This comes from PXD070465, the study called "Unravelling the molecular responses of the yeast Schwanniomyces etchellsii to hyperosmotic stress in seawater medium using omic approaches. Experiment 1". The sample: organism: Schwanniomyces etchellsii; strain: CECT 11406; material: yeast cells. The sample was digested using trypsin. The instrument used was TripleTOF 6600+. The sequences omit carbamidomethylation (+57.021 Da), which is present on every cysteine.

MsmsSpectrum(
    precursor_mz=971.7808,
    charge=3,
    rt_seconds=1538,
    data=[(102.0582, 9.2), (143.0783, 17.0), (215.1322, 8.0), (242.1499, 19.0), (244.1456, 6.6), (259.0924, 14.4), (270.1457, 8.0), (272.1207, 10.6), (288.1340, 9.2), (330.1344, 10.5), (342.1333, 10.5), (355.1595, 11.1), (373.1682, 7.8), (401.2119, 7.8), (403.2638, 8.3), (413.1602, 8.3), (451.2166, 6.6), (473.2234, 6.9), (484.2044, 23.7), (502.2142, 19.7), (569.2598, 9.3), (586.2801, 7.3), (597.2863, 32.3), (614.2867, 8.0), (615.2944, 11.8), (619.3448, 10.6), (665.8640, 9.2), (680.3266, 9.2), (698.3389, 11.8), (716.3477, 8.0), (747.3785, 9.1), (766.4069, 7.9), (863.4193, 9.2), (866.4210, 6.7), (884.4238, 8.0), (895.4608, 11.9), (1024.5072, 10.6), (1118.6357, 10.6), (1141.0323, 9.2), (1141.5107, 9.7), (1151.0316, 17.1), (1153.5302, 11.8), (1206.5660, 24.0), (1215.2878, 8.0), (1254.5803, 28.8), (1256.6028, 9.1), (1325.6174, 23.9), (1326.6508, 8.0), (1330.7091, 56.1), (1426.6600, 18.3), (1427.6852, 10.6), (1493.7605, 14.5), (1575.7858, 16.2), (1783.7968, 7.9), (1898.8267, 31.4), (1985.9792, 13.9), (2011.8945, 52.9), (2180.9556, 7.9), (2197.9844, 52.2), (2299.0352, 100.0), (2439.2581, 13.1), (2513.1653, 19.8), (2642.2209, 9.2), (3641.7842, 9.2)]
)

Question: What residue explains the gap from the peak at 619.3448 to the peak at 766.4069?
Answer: The observed gap, 147.0621, agrees with the residue mass of phenylalanine (F), 147.0684.

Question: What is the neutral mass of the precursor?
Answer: 2912.321 Da [(m/z − 1.00728) × 3].

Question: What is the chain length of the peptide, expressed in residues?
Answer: 25 amino acid residues.

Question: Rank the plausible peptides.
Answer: AAEETITWLDDNQTATEEEFTDKQK
Estimated confidence: 0.99

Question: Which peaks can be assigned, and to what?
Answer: 259.0924 -> internal-EE, 272.1207 -> b3, 288.1340 -> internal-TW, 403.2638 -> y3, 473.2234 -> internal-EETI, 484.2044 -> b5-H2O, 502.2142 -> b5, 597.2863 -> b6-H2O, 615.2944 -> b6, 619.3448 -> y5, 698.3389 -> b7-H2O, 716.3477 -> b7, 766.4069 -> y6, 884.4238 -> b8-H2O, 895.4608 -> y7, 1024.5072 -> y8, 1141.0323 -> y19-H2O++, 1141.5107 -> y19-NH3++, 1153.5302 -> y9, 1206.5660 -> y20++, 1254.5803 -> y10, 1325.6174 -> y11, 1426.6600 -> y12, 1783.7968 -> y15, 1898.8267 -> y16, 2011.8945 -> y17, 2180.9556 -> y18-NH3, 2197.9844 -> y18, 2299.0352 -> y19, 2513.1653 -> y21, 2642.2209 -> y22

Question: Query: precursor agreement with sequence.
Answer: With a calculated m/z of 971.7806, the error comes to +0.2 ppm.